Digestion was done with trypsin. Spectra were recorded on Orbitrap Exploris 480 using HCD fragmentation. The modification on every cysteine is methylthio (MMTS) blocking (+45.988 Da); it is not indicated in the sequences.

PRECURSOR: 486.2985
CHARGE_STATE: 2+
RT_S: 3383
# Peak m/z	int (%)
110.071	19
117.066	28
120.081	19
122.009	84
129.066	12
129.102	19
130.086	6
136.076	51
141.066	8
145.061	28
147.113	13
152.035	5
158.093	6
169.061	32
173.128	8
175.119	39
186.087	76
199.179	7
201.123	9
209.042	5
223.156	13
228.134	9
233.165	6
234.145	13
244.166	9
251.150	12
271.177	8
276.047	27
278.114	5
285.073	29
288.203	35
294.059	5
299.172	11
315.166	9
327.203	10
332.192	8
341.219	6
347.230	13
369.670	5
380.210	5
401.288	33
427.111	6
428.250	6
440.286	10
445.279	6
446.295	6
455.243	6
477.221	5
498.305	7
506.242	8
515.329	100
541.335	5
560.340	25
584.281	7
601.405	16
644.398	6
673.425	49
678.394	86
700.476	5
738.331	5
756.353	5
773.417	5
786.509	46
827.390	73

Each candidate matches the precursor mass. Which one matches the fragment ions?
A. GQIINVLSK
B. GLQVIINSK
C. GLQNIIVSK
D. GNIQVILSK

A. Match counts for b and y ions: 9 for A, 4 for B, 5 for C and 3 for D.

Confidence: 99%
Fragment matches:
| m/z | ion |
|---|---|
| 129.102 | y1-H2O |
| 130.086 | y1-NH3 |
| 147.113 | y1 |
| 158.093 | a2 |
| 169.061 | b2-NH3 |
| 186.087 | b2 |
| 234.145 | y2 |
| 271.177 | a3 |
| 299.172 | b3 |
| 327.203 | INV internal |
| 341.219 | IIN internal |
| 347.230 | y3 |
| 440.286 | IINV internal |
| 446.295 | y4 |
| 560.340 | y5 |
| 673.425 | y6 |
| 786.509 | y7 |